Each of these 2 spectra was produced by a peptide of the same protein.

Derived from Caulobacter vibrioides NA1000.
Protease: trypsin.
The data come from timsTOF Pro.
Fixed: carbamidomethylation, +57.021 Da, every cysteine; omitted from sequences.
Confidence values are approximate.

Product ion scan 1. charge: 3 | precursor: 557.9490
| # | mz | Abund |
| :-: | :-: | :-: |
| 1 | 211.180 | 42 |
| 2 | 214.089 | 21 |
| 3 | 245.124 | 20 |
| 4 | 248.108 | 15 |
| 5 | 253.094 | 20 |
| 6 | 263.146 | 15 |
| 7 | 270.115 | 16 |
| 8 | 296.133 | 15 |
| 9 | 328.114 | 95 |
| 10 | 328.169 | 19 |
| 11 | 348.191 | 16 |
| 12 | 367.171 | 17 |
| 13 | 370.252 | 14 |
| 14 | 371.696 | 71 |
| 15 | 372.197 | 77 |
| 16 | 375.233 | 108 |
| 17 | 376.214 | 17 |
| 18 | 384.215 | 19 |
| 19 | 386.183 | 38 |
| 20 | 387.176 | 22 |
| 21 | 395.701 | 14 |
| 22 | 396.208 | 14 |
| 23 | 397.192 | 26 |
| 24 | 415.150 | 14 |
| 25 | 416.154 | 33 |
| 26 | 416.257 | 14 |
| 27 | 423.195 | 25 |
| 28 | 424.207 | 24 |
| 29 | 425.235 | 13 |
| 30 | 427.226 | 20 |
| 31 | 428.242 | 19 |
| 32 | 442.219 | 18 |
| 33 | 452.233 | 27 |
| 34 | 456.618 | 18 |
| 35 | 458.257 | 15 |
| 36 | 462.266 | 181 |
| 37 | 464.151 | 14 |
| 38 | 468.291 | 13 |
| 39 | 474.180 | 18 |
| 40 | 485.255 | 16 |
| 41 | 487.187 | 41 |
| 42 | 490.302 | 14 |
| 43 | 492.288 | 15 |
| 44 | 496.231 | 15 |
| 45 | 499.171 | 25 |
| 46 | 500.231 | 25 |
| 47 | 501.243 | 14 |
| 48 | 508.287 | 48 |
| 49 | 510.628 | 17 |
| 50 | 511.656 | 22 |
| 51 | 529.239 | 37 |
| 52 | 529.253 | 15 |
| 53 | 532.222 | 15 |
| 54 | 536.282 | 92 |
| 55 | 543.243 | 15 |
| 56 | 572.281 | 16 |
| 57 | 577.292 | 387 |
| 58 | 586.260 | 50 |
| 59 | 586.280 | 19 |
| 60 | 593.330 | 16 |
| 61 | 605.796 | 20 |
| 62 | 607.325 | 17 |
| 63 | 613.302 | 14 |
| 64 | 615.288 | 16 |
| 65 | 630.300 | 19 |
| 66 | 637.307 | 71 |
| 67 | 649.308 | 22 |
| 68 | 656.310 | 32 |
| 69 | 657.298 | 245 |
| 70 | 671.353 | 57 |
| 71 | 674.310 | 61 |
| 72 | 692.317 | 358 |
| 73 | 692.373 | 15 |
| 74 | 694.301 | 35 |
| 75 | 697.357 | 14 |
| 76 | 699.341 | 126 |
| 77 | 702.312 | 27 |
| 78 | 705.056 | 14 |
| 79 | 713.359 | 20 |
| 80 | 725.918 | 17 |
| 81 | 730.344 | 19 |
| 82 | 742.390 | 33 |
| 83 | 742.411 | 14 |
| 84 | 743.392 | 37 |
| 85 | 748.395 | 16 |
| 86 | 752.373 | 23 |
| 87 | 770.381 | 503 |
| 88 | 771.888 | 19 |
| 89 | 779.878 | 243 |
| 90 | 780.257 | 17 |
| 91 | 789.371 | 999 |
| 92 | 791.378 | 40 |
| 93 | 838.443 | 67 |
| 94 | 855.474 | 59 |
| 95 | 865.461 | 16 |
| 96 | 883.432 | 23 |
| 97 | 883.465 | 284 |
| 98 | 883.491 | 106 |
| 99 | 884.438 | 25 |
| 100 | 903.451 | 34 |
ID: IGLDHYALPDDSLSR (confident)
Ion assignments:
m/z 375.233: y3 +LSR
m/z 462.266: y4 +S
m/z 577.292: y5 +D
m/z 692.317: y6 +D
m/z 789.371: y7 +P
m/z 637.307: y11 2+
m/z 501.243: y13 3+ +LD
m/z 779.878: y14 2+ +G
m/z 536.282: b5
m/z 699.341: b6 +Y
m/z 770.381: b7 +A
m/z 883.465: b8 +L
m/z 605.796: b11 2+ +PDD
m/z 649.308: b12 2+ +S
m/z 245.124: y2-NH3
m/z 674.310: y6-H2O
m/z 386.183: y7-H2O 2+
m/z 884.438: y8-H2O
m/z 752.373: b7-H2O
m/z 865.461: b8-H2O
m/z 508.287: a5
m/z 671.353: a6
m/z 742.390: a7
m/z 855.474: a8
m/z 253.094: internal DH
m/z 328.114: internal PDD
m/z 348.191: internal YAL
m/z 416.154: internal DHY
m/z 423.195: internal GLDH
m/z 529.239: internal LDHY

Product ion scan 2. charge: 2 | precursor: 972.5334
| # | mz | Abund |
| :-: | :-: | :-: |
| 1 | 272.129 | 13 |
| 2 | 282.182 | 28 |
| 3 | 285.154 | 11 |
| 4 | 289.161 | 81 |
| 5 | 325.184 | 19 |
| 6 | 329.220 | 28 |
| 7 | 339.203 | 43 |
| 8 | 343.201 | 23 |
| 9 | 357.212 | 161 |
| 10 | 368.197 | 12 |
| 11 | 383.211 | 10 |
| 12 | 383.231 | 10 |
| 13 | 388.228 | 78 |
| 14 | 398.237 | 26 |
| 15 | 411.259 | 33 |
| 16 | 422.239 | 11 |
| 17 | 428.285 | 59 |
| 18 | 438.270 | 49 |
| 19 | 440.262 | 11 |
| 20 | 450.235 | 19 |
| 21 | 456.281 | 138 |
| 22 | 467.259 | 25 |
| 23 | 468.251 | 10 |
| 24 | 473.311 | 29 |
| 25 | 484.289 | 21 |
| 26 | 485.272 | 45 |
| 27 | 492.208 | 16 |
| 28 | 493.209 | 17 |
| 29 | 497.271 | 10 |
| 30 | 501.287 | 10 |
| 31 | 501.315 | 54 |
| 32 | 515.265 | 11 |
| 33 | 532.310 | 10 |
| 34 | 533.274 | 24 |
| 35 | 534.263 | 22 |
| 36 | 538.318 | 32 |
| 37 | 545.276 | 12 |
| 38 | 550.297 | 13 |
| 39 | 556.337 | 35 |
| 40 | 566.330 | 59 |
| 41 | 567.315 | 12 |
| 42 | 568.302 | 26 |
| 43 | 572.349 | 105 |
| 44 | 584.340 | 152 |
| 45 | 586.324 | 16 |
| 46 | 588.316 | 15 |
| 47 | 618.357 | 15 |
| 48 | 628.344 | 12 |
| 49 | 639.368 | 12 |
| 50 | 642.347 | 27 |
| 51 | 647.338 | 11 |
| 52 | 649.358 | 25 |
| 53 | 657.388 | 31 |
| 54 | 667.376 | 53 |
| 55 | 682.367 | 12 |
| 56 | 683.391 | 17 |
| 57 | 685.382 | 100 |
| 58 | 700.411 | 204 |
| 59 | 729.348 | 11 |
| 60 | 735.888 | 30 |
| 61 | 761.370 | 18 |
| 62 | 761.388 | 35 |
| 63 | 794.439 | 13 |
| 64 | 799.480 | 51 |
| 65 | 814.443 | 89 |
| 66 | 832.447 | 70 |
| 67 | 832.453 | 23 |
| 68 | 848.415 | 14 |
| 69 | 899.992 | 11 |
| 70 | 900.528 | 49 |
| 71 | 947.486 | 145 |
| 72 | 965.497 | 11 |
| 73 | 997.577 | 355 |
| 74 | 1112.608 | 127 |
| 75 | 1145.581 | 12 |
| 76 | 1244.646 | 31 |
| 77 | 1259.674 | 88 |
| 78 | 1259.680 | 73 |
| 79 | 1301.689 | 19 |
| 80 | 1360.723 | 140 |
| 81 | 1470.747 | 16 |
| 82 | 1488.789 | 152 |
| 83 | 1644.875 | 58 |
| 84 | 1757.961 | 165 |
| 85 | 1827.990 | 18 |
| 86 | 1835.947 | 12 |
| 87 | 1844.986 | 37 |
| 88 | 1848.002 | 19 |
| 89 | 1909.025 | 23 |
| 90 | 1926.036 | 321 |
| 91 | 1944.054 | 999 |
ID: VSLGVQTFDPTVQALVNR (confident)
Ion assignments:
m/z 289.161: y2 +NR
m/z 388.228: y3 +V
m/z 501.315: y4 +L
m/z 572.349: y5 +A
m/z 700.411: y6 +Q
m/z 799.480: y7 +V
m/z 900.528: y8 +T
m/z 997.577: y9 +P
m/z 1112.608: y10 +D
m/z 1259.674: y11 +F
m/z 1360.723: y12 +T
m/z 1488.789: y13 +Q
m/z 794.439: y14 2+ +V
m/z 1644.875: y15 +G
m/z 1757.961: y16 +L
m/z 1844.986: y17 +S
m/z 357.212: b4
m/z 456.281: b5 +V
m/z 584.340: b6 +Q
m/z 685.382: b7 +T
m/z 832.453: b8 +F
m/z 947.486: b9 +D
m/z 1145.581: b11 +PT
m/z 1244.646: b12 +V
m/z 484.289: y4-NH3
m/z 683.391: y6-NH3
m/z 1470.747: y13-H2O
m/z 735.888: y13-H2O 2+
m/z 282.182: b3-H2O
m/z 339.203: b4-H2O
m/z 438.270: b5-H2O
m/z 566.330: b6-H2O
m/z 567.315: b6-NH3
m/z 667.376: b7-H2O
m/z 814.443: b8-H2O
m/z 329.220: a4
m/z 428.285: a5
m/z 1944.054: prec
m/z 285.154: internal GVQ
m/z 398.237: internal LGVQ
m/z 492.208: internal QTFD
m/z 497.271: internal PTVQA

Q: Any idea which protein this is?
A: Coproporphyrinogen-III oxidase (hemN, A0A0H3C9G8).

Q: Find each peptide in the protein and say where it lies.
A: VSLGVQTFDPTVQALVNR (167-184), IGLDHYALPDDSLSR (285-299).

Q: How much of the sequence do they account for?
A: The sequence coverage is 33 of 454 residues, equal to 7%.